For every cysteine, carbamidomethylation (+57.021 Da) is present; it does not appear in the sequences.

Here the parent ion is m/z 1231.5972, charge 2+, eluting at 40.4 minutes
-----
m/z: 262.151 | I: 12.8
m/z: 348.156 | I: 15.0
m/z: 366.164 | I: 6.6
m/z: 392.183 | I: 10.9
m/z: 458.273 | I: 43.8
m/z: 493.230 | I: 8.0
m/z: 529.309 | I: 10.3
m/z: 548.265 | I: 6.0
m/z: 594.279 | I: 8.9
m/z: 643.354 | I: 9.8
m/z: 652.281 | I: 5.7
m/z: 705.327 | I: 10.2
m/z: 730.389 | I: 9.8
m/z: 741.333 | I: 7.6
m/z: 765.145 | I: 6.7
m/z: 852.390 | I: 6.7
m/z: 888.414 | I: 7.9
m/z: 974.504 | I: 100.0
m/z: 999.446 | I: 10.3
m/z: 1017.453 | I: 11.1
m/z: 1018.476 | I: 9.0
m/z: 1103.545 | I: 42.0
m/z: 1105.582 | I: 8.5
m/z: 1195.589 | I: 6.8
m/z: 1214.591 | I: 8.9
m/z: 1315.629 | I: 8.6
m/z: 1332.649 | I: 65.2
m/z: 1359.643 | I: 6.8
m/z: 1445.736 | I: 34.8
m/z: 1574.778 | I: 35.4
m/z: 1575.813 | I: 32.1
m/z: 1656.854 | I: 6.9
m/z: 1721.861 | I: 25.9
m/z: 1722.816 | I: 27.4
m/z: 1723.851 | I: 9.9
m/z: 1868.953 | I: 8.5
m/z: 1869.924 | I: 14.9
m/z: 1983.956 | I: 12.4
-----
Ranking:
1. TTYLDFFELTQEPFSNAPVSR (high)
Calculated mass: 2461.1802 Da | Precursor error: -0.1 ppm | Bonds covered: 14 of 20 | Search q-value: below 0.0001 | Order not fixed by the main ion series: T1-Y3, T10-Q11, P13-F14, P18-V19, S20-R21
Matched peaks: 262.151 [y2]; 458.273 [y4]; 529.309 [y5]; 643.354 [y6]; 730.389 [y7]; 974.504 [y9]; 1103.545 [y10]; 1332.649 [y12]; 1445.736 [y13]; 1574.778 [y14]; 1721.861 [y15]; 1983.956 [y17]; 366.164 [b3]; 594.279 [b5]; 888.414 [b7]; 1017.453 [b8]; 1359.643 [b11]; 1214.591 [y11-NH3]; 1315.629 [y12-NH3]; 348.156 [b3-H2O]; 999.446 [b8-H2O]; 392.183 [YLD internal]; 493.230 [TYLD internal]

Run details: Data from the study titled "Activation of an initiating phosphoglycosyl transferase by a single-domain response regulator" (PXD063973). Organism: Myxococcus xanthus DK 1622. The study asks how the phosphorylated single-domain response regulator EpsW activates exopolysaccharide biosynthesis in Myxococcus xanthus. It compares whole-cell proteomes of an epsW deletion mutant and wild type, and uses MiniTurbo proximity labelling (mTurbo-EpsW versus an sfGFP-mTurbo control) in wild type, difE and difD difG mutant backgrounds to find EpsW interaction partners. Sample conditions: strain: DK1622 background; material: cells. Digestion protease: trypsin. Note that the data were acquired on Orbitrap Exploris 480 with HCD fragmentation.